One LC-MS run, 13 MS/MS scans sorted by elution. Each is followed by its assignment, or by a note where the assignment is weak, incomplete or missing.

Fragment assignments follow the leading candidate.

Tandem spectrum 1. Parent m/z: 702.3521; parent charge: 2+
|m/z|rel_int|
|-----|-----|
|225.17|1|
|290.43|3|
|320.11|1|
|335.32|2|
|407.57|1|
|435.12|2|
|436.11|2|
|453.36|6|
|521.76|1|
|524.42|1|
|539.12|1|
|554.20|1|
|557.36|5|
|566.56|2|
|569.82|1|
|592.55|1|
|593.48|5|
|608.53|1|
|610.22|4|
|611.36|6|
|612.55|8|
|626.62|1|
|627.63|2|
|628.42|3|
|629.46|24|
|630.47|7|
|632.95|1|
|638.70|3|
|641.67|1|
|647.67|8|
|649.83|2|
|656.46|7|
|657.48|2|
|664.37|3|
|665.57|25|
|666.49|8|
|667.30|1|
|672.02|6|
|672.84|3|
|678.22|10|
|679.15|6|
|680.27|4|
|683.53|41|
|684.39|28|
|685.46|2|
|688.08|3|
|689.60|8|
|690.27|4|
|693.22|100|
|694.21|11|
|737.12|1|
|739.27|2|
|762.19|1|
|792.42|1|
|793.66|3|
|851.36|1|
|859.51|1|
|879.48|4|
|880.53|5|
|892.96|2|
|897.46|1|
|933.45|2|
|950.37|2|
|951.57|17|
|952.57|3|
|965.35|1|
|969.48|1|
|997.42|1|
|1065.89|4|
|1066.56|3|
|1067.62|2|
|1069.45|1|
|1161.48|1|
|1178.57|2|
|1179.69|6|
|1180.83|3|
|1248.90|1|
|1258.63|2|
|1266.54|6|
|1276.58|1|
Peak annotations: 665.57 is y7, 951.57 is y10, 1066.56 is y11, 1179.69 is y12, 453.36 is b4, 611.36 is b6, 593.48 is b6-H2O, 879.48 is b9-H2O, 693.22 is prec-H2O 2+, 666.49 is y7 isotope, 952.57 is y10 isotope, 1067.62 is y11 isotope, 1180.83 is y12 isotope
Candidate peptides:
  HSLDASQGTATGPR[+6.0201] [high]
Formula: C50[13C]6H92N20O22; Matched intensity: 41%; Backbone bonds with an ion: 5 of 13; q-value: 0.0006; Protein match: Pyruvate dehydrogenase protein X component, mitochondrial (Pdhx, Q8BKZ9); Taxon: Mus musculus

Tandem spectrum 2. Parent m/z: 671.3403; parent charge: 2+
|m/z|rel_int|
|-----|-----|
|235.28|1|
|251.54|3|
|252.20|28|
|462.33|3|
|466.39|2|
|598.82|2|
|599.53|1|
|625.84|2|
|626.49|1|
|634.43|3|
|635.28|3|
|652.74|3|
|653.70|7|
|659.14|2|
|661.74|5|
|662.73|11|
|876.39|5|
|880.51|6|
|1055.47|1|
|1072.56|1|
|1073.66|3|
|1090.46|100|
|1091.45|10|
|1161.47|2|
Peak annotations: 252.20 is y2, 466.39 is y4, 880.51 is y8, 462.33 is b5, 876.39 is b9, 1090.46 is b11, 1161.47 is b12, 1072.56 is b11-H2O, 1073.66 is b11-NH3, 1091.45 is b11 isotope
Candidate peptides:
  GAGNR[+6.0201]PGMEVDAR[+6.0201] [fairly high]
Formula: C40[13C]12H88N20O19S; Matched intensity: 78%; Backbone bonds with an ion: 4 of 12; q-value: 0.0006; Protein match: Dihydropyrimidinase-like 3 (Dpysl3, E9PWE8); Taxon: Mus musculus

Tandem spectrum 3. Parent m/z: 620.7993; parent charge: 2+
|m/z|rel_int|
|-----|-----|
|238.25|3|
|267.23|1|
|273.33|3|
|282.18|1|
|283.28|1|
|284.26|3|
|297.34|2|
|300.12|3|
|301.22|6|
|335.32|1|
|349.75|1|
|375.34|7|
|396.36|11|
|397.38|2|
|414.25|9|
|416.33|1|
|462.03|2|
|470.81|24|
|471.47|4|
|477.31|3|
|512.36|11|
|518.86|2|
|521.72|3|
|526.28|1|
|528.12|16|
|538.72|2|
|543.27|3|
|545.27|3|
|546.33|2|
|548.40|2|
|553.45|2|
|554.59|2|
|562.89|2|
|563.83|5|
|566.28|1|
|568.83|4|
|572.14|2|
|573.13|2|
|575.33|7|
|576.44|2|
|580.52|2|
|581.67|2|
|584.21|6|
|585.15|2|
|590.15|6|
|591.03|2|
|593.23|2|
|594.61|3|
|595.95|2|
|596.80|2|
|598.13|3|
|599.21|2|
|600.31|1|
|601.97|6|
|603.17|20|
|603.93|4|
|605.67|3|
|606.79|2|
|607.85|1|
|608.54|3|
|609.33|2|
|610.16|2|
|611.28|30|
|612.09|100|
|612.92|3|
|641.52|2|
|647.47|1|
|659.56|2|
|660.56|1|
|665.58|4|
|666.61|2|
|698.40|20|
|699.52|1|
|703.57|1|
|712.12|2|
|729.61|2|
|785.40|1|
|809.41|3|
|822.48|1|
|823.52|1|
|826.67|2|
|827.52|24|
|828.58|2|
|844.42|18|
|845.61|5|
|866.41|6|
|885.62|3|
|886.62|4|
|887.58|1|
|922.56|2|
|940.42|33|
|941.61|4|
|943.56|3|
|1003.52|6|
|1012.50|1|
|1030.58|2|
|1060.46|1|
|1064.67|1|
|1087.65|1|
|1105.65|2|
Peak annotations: 238.25 is y2, 375.34 is y3, 512.36 is y4, 698.40 is y6, 827.52 is y7, 940.42 is y8, 470.81 is y8 2+, 563.83 is y9 2+, 301.22 is b2, 414.25 is b3, 543.27 is b4, 866.41 is b7, 1003.52 is b8, 809.41 is y7-H2O, 284.26 is b2-NH3, 396.36 is b3-H2O, 273.33 is a2, 612.09 is prec-H2O 2+, 699.52 is y6 isotope, 828.58 is y7 isotope, 941.61 is y8 isotope
Candidate peptides:
  NWLEGEHHGR[+6.0201] [high]
Formula: C47[13C]6H75N19O16; Matched intensity: 52%; Backbone bonds with an ion: 7 of 9; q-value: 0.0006; Protein match: Vinexin (Sorbs3, Q9R1Z8); Taxon: Mus musculus

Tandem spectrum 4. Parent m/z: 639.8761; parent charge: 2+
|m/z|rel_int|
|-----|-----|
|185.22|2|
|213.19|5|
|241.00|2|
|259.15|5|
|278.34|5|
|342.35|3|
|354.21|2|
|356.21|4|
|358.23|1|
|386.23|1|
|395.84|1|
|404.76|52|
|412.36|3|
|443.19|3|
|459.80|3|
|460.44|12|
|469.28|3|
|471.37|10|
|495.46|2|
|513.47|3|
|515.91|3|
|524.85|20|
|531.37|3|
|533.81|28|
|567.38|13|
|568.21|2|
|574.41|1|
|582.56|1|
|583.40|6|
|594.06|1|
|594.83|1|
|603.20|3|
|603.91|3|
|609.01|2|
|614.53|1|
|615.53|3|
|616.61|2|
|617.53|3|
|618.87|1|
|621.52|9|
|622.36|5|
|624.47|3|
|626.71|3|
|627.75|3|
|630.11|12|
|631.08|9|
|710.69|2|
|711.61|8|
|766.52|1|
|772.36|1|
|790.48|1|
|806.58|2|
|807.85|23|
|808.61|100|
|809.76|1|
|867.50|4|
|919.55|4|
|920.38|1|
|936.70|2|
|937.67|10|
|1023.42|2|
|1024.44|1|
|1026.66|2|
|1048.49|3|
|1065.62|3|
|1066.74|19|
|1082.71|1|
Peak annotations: 278.34 is y2, 412.36 is y3, 513.47 is y4, 711.61 is y6, 808.61 is y7, 404.76 is y7 2+, 937.67 is y8, 1066.74 is y9, 533.81 is y9 2+, 583.40 is y10 2+, 213.19 is b2, 342.35 is b3, 471.37 is b4, 766.52 is b7, 867.50 is b8, 495.46 is y4-H2O, 919.55 is y8-H2O, 460.44 is y8-H2O 2+, 524.85 is y9-H2O 2+, 809.76 is y7 isotope, 920.38 is y8-H2O isotope
Candidate peptides:
  LVEEPPTTK[+6.0201]PR[+6.0201] [high]
Formula: C44[13C]12H95N15O18; Matched intensity: 65%; Backbone bonds with an ion: 8 of 10; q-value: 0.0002; Protein match: Ras-related protein Rab-32 (Rab32, Q9CZE3); Taxon: Mus musculus

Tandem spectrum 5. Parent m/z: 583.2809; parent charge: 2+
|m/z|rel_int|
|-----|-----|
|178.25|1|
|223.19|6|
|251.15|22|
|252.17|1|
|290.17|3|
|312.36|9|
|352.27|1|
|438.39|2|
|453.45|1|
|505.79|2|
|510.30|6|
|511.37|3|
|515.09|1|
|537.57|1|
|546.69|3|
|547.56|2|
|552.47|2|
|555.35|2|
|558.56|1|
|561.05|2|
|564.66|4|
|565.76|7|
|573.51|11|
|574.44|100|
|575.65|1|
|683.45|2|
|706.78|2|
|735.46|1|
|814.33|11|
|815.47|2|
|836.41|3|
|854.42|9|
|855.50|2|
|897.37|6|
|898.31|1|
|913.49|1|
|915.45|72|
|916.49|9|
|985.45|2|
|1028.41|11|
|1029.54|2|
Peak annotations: 312.36 is y2, 555.35 is y4, 683.45 is y5, 814.33 is y6, 915.45 is y7, 1028.41 is y8, 251.15 is b2, 854.42 is b7, 985.45 is b8, 897.37 is y7-H2O, 836.41 is b7-H2O, 223.19 is a2, 574.44 is prec-H2O 2+, 815.47 is y6 isotope, 855.50 is b7 isotope, 898.31 is y7-H2O isotope, 916.49 is y7 isotope, 1029.54 is y8 isotope
Candidate peptides:
  HLTMQNEMR[+6.0201] [high]
Formula: C40[13C]6H78N16O15S2; Matched intensity: 81%; Backbone bonds with an ion: 7 of 8; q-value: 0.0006; Protein match: Plasminogen receptor (KT) (Plgrkt, Q9D3P8); Taxon: Mus musculus

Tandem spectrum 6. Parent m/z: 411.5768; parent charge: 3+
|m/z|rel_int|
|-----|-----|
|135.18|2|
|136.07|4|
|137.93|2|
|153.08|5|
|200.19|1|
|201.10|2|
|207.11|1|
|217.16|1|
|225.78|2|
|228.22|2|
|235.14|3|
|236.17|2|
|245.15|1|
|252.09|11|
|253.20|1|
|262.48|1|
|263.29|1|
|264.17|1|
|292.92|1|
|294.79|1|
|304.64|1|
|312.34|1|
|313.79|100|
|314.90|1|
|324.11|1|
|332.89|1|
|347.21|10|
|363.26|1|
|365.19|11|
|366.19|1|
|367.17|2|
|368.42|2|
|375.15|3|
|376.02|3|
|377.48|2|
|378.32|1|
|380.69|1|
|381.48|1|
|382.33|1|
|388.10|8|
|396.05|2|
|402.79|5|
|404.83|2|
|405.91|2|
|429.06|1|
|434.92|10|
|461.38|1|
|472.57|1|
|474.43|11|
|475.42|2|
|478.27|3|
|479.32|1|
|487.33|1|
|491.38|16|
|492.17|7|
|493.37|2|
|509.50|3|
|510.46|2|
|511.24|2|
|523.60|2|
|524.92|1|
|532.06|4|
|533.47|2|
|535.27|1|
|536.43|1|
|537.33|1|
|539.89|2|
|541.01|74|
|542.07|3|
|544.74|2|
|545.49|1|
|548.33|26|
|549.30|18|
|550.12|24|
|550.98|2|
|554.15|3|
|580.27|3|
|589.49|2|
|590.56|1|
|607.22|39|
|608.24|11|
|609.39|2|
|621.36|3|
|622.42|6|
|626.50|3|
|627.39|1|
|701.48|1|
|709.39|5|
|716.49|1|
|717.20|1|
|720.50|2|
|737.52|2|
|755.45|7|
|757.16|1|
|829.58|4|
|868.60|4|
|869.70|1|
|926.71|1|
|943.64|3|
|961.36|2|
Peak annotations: 153.08 is y1, 626.50 is y5, 313.79 is y5 2+, 755.45 is y6, 491.38 is y8 2+, 548.33 is y9 2+, 252.09 is b2, 478.27 is b4, 607.22 is b5, 541.01 is b9 2+, 136.07 is y1-NH3, 235.14 is b2-NH3, 474.43 is b8-H2O 2+, 347.21 is b3-H2O or y3-H2O, 365.19 is y3 or b3, 434.92 is y7 2+ or b7 2+, 608.24 is b5 isotope, 627.39 is y5 isotope
Candidate peptides:
  HNLIEVR[+6.0201]PDK[+6.0201] [high]
Formula: C41[13C]12H89N17O16; Matched intensity: 63%; Backbone bonds with an ion: 5 of 9; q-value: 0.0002; Protein match: Sulfide:quinone oxidoreductase, mitochondrial (Sqor, Q9R112); Taxon: Mus musculus

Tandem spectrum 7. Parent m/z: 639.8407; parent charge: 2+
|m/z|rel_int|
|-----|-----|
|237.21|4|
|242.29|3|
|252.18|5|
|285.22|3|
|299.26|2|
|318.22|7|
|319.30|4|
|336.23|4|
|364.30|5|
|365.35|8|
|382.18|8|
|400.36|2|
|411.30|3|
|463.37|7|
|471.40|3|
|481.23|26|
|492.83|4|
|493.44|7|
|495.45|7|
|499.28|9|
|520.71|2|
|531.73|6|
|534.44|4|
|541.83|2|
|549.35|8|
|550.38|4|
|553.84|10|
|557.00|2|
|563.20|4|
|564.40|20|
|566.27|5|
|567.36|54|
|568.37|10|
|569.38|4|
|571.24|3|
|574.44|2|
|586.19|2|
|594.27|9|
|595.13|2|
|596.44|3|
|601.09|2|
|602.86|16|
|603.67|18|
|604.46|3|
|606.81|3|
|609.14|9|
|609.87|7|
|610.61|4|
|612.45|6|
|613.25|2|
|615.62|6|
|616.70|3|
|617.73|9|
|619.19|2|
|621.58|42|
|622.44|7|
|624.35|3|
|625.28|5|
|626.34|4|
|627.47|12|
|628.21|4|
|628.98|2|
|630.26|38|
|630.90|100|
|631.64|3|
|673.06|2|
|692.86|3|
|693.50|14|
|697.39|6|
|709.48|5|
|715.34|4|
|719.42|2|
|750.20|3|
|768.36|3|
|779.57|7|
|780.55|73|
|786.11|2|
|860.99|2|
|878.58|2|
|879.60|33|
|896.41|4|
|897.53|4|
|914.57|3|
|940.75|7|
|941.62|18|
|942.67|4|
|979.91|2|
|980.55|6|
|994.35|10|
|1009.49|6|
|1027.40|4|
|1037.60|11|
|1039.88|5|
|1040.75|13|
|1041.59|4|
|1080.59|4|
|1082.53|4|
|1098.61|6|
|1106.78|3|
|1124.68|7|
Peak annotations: 252.18 is y2, 365.35 is y3, 493.44 is y4, 564.40 is y5, 693.50 is y6, 780.55 is y7, 879.60 is y8, 980.55 is y9, 1037.60 is y10, 1124.68 is y11, 242.29 is b3, 299.26 is b4, 400.36 is b5, 499.28 is b6, 715.34 is b8, 914.57 is b10, 1098.61 is b12, 553.84 is y11-H2O 2+, 382.18 is b5-H2O, 481.23 is b6-H2O, 697.39 is b8-H2O, 768.36 is b9-H2O, 896.41 is b10-H2O, 897.53 is b10-NH3, 1009.49 is b11-H2O, 1080.59 is b12-H2O, 630.90 is prec-H2O 2+
Candidate peptides:
  GPSGTVSEAQLAR[+6.0201] [high]
Formula: C46[13C]6H89N17O20; Matched intensity: 44%; Backbone bonds with an ion: 11 of 12; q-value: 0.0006; Protein match: Myoferlin (Myof, Q69ZN7); Taxon: Mus musculus

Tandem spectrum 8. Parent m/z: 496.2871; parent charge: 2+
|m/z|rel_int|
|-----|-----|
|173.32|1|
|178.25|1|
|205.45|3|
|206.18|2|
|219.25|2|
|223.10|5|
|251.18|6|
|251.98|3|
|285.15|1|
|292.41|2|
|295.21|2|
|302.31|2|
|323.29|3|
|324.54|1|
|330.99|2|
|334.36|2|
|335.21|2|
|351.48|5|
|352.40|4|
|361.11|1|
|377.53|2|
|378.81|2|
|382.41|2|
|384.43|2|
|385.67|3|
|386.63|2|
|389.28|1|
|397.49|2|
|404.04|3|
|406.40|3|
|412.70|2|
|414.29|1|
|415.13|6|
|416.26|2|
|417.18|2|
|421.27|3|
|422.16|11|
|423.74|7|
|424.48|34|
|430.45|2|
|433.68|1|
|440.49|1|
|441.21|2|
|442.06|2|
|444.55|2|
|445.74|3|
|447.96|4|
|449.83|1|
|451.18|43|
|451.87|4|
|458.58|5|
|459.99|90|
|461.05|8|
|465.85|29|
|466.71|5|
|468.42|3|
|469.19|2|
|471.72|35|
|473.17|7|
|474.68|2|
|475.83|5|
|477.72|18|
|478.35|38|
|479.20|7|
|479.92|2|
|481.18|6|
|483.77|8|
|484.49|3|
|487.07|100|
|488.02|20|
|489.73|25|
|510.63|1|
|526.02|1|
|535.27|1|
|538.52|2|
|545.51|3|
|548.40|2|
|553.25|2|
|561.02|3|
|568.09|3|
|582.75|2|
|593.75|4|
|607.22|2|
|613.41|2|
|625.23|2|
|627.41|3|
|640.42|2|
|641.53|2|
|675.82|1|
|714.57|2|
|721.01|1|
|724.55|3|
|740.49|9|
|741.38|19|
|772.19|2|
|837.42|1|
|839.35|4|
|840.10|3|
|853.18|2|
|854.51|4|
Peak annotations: 351.48 is y3, 627.41 is y5, 741.38 is y6, 854.51 is y7, 251.18 is b2, 740.49 is b6, 334.36 is y3-NH3, 487.07 is prec-H2O 2+
Candidate peptides:
  HINFEVVK[+6.0201] [medium]

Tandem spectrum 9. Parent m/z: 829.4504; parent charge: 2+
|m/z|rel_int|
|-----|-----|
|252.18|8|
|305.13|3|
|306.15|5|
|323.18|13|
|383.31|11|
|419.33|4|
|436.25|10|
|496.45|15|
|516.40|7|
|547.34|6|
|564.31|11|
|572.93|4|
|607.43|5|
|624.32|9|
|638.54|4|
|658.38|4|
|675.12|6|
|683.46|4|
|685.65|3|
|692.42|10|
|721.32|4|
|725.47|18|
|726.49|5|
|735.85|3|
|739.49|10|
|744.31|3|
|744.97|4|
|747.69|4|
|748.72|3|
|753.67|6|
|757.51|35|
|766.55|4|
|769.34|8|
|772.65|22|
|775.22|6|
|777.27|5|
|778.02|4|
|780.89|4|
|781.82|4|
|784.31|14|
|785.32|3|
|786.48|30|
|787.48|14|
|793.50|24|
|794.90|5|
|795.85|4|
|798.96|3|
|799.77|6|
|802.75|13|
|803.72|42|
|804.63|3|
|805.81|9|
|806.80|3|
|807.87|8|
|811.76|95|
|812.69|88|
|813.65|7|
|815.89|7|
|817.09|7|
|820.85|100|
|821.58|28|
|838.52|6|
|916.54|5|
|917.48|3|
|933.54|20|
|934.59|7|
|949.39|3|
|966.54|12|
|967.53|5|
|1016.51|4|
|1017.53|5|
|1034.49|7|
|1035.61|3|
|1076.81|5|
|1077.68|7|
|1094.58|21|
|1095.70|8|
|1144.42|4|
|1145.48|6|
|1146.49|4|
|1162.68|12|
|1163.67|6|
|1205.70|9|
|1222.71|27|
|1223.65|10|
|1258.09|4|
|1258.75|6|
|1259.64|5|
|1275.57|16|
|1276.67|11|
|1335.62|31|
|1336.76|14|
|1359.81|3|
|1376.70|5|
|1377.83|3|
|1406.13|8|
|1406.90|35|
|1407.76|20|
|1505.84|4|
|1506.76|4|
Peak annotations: 383.31 is y3, 496.45 is y4, 624.32 is y5, 725.47 is y6, 838.52 is y7, 966.54 is y8, 1094.58 is y9, 1222.71 is y10, 1335.62 is y11, 1406.90 is y12, 772.65 is y13 2+, 252.18 is b2, 323.18 is b3, 436.25 is b4, 564.31 is b5, 692.42 is b6, 933.54 is b8, 1034.49 is b9, 1162.68 is b10, 1275.57 is b11, 1376.70 is b12, 1505.84 is b13, 607.43 is y5-NH3, 1077.68 is y9-NH3, 1205.70 is y10-NH3, 305.13 is b3-H2O, 306.15 is b3-NH3, 419.33 is b4-NH3, 547.34 is b5-NH3, 916.54 is b8-NH3, 1016.51 is b9-H2O, 1017.53 is b9-NH3, 1258.75 is b11-NH3, 1359.81 is b12-NH3, 820.85 is prec-H2O 2+, 726.49 is y6 isotope, 917.48 is b8-NH3 isotope, 934.59 is b8 isotope, 967.53 is y8 isotope, 1035.61 is b9 isotope, 1095.70 is y9 isotope, 1163.67 is b10 isotope, 1223.65 is y10 isotope, 1259.64 is b11-NH3 isotope, 1276.67 is b11 isotope, 1336.76 is y11 isotope, 1377.83 is b12 isotope, 1407.76 is y12 isotope, 1506.76 is b13 isotope
Candidate peptides:
  NHALQQQLTQLTEK[+6.0201] [high]
Formula: C64[13C]6H118N22O24; Matched intensity: 50%; Backbone bonds with an ion: 13 of 13; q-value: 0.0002; Protein match: Early endosome antigen 1 (Eea1, Q8BL66); Taxon: Mus musculus

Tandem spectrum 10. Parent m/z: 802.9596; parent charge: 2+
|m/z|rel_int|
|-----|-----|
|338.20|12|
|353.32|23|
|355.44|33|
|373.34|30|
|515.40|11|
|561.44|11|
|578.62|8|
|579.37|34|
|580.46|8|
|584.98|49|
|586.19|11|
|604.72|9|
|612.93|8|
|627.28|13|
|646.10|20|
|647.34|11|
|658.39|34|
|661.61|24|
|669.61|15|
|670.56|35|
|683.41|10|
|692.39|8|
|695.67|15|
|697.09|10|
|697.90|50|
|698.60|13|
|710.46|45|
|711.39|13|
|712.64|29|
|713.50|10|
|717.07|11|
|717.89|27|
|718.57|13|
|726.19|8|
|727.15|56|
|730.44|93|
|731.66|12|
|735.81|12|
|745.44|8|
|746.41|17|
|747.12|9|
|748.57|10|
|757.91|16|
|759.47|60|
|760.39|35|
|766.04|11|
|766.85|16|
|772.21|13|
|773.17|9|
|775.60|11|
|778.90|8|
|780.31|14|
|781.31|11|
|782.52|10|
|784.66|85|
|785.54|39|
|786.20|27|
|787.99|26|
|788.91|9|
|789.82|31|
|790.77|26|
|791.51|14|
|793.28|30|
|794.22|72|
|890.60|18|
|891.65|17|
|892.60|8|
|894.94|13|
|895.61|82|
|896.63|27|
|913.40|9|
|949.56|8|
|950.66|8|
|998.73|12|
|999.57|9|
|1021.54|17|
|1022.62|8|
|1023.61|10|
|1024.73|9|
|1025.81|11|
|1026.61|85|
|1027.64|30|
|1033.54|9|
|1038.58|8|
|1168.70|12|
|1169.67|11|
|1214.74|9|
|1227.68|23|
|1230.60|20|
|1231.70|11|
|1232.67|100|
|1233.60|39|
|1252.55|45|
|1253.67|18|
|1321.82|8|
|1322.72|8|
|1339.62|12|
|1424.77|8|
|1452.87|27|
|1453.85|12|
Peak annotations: no assignments
Candidate peptides: no reliable match

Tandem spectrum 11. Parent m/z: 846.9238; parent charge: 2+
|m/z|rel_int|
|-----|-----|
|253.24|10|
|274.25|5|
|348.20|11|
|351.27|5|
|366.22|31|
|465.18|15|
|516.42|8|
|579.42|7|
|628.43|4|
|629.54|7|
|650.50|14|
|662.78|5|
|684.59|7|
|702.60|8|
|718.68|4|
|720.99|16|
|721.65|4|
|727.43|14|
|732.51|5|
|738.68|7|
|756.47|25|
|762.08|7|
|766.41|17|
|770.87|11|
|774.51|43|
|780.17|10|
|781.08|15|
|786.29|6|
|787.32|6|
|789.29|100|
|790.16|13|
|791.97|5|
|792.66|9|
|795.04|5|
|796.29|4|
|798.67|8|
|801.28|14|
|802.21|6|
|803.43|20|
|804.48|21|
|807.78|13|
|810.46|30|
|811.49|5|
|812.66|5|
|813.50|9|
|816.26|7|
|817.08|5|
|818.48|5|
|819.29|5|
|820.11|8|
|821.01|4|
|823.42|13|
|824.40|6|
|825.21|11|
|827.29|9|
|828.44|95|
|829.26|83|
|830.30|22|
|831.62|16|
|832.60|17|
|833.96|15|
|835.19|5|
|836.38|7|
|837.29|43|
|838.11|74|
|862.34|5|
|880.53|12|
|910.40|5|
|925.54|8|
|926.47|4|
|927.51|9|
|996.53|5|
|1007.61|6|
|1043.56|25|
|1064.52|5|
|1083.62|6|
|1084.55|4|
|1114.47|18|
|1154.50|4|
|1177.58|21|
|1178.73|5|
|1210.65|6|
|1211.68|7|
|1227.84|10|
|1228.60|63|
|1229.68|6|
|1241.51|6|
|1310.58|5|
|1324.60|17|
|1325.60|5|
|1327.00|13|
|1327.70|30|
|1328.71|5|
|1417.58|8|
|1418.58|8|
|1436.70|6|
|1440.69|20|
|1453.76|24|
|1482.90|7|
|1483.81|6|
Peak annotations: 516.42 is y4, 766.41 is y6, 880.53 is y7, 1043.56 is y8, 1114.47 is y9, 1228.60 is y10, 1327.70 is y11, 1440.69 is y12, 720.99 is y12 2+, 789.29 is y13 2+, 253.24 is b2, 366.22 is b3, 465.18 is b4, 579.42 is b5, 813.50 is b7, 927.51 is b8, 1064.52 is b9, 1177.58 is b10, 1324.60 is b11, 1453.76 is b12, 727.43 is b12 2+, 770.87 is b13 2+, 351.27 is y3-H2O, 1210.65 is y10-H2O, 1310.58 is y11-NH3, 348.20 is b3-H2O, 910.40 is b8-NH3, 1436.70 is b12-NH3, 838.11 is prec-H2O 2+, 1178.73 is b10 isotope, 1229.68 is y10 isotope, 1325.60 is b11 isotope, 1328.71 is y11 isotope
Candidate peptides:
  DHLVNAYNHLFESK[+6.0201] [high]
Formula: C70[13C]6H111N21O23; Matched intensity: 43%; Backbone bonds with an ion: 13 of 13; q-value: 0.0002; Protein match: Peptidyl-prolyl cis-trans isomerase FKBP3 (Fkbp3, Q62446); Taxon: Mus musculus

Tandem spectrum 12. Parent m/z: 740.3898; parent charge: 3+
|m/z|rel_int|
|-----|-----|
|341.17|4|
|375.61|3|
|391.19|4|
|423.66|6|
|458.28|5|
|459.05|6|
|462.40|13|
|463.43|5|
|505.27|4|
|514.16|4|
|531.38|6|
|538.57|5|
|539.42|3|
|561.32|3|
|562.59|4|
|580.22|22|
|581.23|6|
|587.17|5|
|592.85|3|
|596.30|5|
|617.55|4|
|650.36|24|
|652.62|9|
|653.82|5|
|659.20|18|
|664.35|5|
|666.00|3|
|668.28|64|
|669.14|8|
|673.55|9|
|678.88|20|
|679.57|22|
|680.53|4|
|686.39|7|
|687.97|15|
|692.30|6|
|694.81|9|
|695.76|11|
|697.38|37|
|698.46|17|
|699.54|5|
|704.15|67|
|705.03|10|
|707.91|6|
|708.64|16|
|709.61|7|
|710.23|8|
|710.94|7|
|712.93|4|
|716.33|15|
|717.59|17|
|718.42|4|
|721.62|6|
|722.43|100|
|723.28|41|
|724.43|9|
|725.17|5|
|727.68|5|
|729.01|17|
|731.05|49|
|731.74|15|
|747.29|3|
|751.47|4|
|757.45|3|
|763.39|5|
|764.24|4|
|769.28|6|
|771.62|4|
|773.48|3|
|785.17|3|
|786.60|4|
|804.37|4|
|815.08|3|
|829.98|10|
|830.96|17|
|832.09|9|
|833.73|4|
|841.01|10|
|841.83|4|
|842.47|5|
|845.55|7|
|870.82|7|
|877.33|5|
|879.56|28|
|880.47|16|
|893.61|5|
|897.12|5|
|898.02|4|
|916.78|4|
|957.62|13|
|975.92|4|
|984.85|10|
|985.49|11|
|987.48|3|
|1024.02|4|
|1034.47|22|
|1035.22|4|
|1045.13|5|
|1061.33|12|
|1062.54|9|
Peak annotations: 462.40 is y4, 708.64 is y6, 845.55 is y7, 580.22 is y10 2+, 650.36 is y17 3+, 1061.33 is b10, 652.62 is b12 2+, 687.97 is b13 2+, 829.98 is b15 2+, 879.56 is b16 2+, 984.85 is b18 2+, 1034.47 is b19 2+, 463.43 is y4 isotope, 709.61 is y6 isotope
Candidate peptides:
  AISHEHSPSDLEAHFVPLVK[+6.0201] [high]
Formula: C94[13C]6H153N27O30; Matched intensity: 18%; Backbone bonds with an ion: 9 of 19; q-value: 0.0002; Protein match: Serine/threonine-protein phosphatase 2A 65 kDa regulatory subunit A alpha isoform (Ppp2r1a, Q76MZ3); Taxon: Mus musculus

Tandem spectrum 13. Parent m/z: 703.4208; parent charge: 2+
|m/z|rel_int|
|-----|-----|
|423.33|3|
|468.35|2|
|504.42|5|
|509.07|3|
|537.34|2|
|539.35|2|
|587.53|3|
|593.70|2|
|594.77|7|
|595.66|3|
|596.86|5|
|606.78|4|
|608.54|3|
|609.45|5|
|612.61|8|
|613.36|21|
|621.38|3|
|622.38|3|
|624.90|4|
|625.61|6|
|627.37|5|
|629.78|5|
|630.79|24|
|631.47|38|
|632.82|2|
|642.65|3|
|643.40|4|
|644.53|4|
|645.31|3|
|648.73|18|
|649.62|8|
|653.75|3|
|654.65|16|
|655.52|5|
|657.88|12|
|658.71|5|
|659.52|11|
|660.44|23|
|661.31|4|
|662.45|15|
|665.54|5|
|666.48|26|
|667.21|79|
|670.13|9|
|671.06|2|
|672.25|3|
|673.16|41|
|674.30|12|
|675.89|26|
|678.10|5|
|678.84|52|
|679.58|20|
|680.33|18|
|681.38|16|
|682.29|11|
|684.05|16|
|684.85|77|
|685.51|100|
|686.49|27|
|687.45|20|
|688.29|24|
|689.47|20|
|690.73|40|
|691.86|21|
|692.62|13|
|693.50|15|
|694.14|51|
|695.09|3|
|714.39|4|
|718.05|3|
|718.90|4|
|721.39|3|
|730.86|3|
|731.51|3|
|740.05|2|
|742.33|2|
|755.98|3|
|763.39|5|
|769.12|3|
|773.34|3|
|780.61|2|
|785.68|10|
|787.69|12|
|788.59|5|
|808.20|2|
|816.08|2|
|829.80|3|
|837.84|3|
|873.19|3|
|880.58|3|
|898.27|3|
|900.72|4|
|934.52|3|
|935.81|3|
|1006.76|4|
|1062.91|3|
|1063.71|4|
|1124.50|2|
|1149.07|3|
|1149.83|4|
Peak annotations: no assignments
Candidate peptides: none found

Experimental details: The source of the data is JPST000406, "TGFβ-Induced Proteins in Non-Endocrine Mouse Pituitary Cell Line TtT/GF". This one is from Mus musculus. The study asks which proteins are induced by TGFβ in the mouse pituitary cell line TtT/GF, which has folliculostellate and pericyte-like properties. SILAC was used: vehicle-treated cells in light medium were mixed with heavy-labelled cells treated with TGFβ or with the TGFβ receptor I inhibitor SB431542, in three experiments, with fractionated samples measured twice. Recorded for this sample: strain: TtT/GF; material: cultured cells; silac mix: vehicle (light) and SB431542 TGFβ receptor I inhibitor (heavy); fraction: fraction 12. Digestion enzyme: trypsin. The instrument used was LTQ Orbitrap. Low-resolution MS/MS; allow 0.5 m/z on fragment masses.